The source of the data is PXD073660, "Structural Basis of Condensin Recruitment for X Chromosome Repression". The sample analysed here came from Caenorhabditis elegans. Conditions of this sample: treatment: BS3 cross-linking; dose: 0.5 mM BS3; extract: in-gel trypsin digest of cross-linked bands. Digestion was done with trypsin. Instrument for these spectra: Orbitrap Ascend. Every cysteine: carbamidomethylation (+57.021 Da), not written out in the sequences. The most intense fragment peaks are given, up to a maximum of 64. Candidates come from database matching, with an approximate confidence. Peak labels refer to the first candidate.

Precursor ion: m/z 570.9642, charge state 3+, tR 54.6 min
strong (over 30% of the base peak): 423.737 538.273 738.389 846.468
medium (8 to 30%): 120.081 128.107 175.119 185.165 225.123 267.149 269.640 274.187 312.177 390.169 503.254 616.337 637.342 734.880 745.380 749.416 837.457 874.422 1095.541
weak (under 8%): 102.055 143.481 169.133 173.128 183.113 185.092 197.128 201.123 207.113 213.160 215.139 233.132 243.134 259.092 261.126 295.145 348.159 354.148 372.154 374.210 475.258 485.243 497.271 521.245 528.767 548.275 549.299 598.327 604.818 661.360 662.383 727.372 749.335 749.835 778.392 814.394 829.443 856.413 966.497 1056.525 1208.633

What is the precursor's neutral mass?
The m/z less the proton mass (1.00728), all multiplied by 3, is 1709.871 Da.

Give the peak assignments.
102.055 = imm E | 128.107 = a1 | 169.133 = int VP-CO | 173.128 = int VT-CO | 175.119 = y1 | 183.113 = int VT-H2O | 197.128 = int VP | 201.123 = int VT | 215.139 = a2 | 225.123 = b2-H2O | 243.134 = b2 | 259.092 = int EE | 261.126 = y4-NH3(2+) | 269.640 = y4(2+) | 312.177 = y2 | 348.159 = int SM(+15.99)I | 372.154 = b3-H2O | 374.210 = int M(+15.99)II | 390.169 = b3 | 475.258 = a4 | 485.243 = b4-H2O | 503.254 = b4 | 521.245 = y4-NH3 | 538.273 = y4 | 548.275 = y9(2+) | 598.327 = b5-H2O | 604.818 = y10(2+) | 616.337 = b5 | 637.342 = y5 | 661.360 = y11(2+) | 727.372 = b6-H2O | 734.880 = y12(2+) | 738.389 = y6 | 745.380 = b6 | 778.392 = y13(2+) | 837.457 = y7 | 856.413 = b7-H2O | 874.422 = b7 | 966.497 = y8 | 1056.525 = b9-H2O | 1095.541 = y9 | 1208.633 = y10

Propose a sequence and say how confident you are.
(+42.01)-LSM(+15.99)IIEEVTVPEHR, highly likely

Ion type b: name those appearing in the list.
b2, b3, b4, b5, b6 and b7.

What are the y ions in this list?
y1, y2, y4, y5, y6, y7, y8, y9, y10, y11, y12 and y13.